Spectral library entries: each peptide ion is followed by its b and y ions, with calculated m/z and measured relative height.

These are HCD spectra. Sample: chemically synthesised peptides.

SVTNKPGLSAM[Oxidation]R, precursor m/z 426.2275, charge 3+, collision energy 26
545.7873   100 <y10++>
747.3818   45 <y7>
187.1077   21 <b2>
438.2420   15 <y8++>
480.2235   9 <y4>
495.2635   8 <y9++>
595.3215   5 <y11++>
175.1190   5 <y1>
650.3290   4 <y6>
374.1945   3 <y7++>
399.2294   3 <b8++>
393.1915   2 <y3>
288.1554   2 <b3>
875.4767   2 <y8>
240.6154   1 <y4++>
297.1574   1 <y5++>

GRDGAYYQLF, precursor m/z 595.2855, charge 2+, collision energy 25
911.4006   100 <b8>
166.0863   55 <y1>
456.2039   36 <b8++>
279.1703   33 <y2>
1024.4846   31 <b9>
620.2787   29 <b6>
783.3420   25 <b7>
392.1747   19 <b7++>
512.7460   19 <b9++>
457.2154   7 <b5>
861.4141   6 <y7>
733.3555   3 <y5>
407.2289   2 <y3>
570.2922   2 <y4>
214.1299   1 <b2>
329.1568   1 <b3>
386.1783   1 <b4>
310.6430   1 <b6++>

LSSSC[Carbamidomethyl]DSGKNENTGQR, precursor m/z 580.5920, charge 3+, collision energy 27
770.3262   100 <y14++>
813.8423   81 <y15++>
726.8102   25 <y13++>
201.1234   23 <b2>
683.2943   19 <y12++>
603.2789   10 <y11++>
545.7654   9 <y10++>
360.1990   4 <y3>
461.2467   3 <y4>
818.3751   3 <y7>
583.2432   2 <b11++>
704.3322   2 <y6>
288.1484   1 <y5++>
288.1554   1 <b3>
175.1190   1 <y1>
375.1874   1 <b4>

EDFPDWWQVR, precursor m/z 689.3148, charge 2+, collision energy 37
774.4045   100 <y5>
986.4843   90 <y7>
889.4315   60 <y6>
245.0768   56 <b2>
588.3253   52 <y4>
402.2459   28 <y3>
175.1190   27 <y1>
274.1874   15 <y2>
493.7458   14 <y7++>
1133.5527   6 <y8>
392.1452   1 <b3>
1248.5796   1 <y9>

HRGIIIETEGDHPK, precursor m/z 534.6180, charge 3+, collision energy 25
410.2454   100 <b7++>
783.3632   75 <y7>
577.3569   65 <b5>
345.7241   55 <b6++>
912.4058   53 <y8>
553.2729   49 <y5>
289.1821   44 <b5++>
682.3155   42 <y6>
679.8442   36 <b12++>
460.7693   32 <b8++>
690.4410   29 <b6>
819.4835   28 <b7>
244.1656   26 <y2>
392.1852   20 <y7++>
464.2728   15 <b4>
1025.4899   15 <y9>
147.1128   9 <y1>
456.7065   8 <y8++>
191.1159   6 <y3++>
611.3148   6 <b11++>
496.2514   6 <y4>
232.6400   4 <b4++>

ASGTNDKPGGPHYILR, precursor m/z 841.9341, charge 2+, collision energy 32
1009.5578   100 <y9>
569.3300   14 <y10++>
175.1190   10 <y1>
1137.6527   9 <y10>
546.2155   9 <b6>
912.5050   9 <y8>
505.2825   6 <y9++>
674.3104   6 <b7>
564.3504   5 <y4>
288.2030   5 <y2>
855.4835   5 <y7>
401.2871   5 <y3>
798.4621   5 <y6>
762.8995   4 <y14++>
317.1456   4 <b4>
806.4155   4 <y15++>
1252.6797   4 <y11>
159.0764   3 <b2>
683.8649   3 <y12++>
734.3888   3 <y13++>
431.1885   3 <b5>
626.8435   3 <y11++>
216.0979   3 <b3>
1366.7227   2 <y12>
771.3632   2 <b8>
754.8782   2 <b15++>
641.7942   2 <b13++>
1508.7493   2 <b15>

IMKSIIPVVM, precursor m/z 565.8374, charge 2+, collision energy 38
150.0583   100 <y1>
249.1267   86 <y2>
686.4269   43 <b6>
882.5481   29 <b8>
573.3429   26 <b5>
445.2479   22 <y4>
460.2588   18 <b4>
245.1318   11 <b2>
392.2435   8 <b7++>
373.2268   8 <b3>
783.4797   4 <b7>
558.3320   4 <y5>
886.5430   2 <y8>
981.6165   2 <b9>

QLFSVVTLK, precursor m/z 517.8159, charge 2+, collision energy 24
793.4818   100 <y7>
646.4134   97 <y6>
460.3130   80 <y4>
397.2445   71 <y7++>
559.3813   46 <y5>
361.2445   42 <y3>
242.1499   39 <b2>
147.1128   15 <y1>
260.1969   10 <y2>
389.2183   9 <b3>
906.5659   7 <y8>
453.7866   2 <y8++>
323.7103   2 <y6++>
476.2504   1 <b4>
674.3872   1 <b6>
888.5189   1 <b8>
575.3188   1 <b5>

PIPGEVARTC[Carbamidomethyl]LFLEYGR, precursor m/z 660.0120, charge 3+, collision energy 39
884.4460   100 <y15++>
835.9196   57 <y14++>
175.1190   56 <y1>
395.2037   35 <y3>
211.1441   27 <b2>
742.8876   26 <y12++>
784.3988   18 <y6>
524.2463   15 <y4>
1158.5612   15 <y9>
807.4089   14 <y13++>
693.3533   10 <y11++>
637.3304   9 <y5>
897.4828   7 <y7>
232.1404   7 <y2>